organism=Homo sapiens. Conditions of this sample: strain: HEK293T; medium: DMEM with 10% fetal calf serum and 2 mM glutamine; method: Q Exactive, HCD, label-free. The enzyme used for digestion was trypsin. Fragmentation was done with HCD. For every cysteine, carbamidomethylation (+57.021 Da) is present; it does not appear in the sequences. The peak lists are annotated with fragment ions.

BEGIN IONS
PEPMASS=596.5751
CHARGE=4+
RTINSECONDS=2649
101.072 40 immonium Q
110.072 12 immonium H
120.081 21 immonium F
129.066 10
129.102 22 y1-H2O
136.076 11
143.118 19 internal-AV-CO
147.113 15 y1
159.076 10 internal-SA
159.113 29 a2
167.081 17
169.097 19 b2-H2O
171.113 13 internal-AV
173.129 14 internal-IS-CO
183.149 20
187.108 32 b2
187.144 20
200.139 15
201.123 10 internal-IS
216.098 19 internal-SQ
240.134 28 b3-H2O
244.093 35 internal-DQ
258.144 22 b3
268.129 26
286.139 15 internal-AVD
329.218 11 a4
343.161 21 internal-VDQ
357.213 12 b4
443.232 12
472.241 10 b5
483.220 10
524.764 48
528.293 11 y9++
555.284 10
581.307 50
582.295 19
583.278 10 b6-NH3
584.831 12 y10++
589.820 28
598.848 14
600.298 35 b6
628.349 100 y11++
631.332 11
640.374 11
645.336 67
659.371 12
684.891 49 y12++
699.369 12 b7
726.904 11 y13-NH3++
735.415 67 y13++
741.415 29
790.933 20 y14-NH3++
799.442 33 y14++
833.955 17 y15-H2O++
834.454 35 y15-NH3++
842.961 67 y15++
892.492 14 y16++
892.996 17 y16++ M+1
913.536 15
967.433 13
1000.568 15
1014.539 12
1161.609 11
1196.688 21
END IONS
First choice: VSAVDQVSQTISLTRPFHNGVK
Match confidence: high
Modifications: none | Molecular formula: C104H171N31O33 | Explained intensity: 64% | Bond coverage: 13 of 21 | Source protein: Enhancer of mRNA-decapping protein 3 (EDC3, Q96F86) | Order not fixed by the main ion series: V1-S2, T14-V21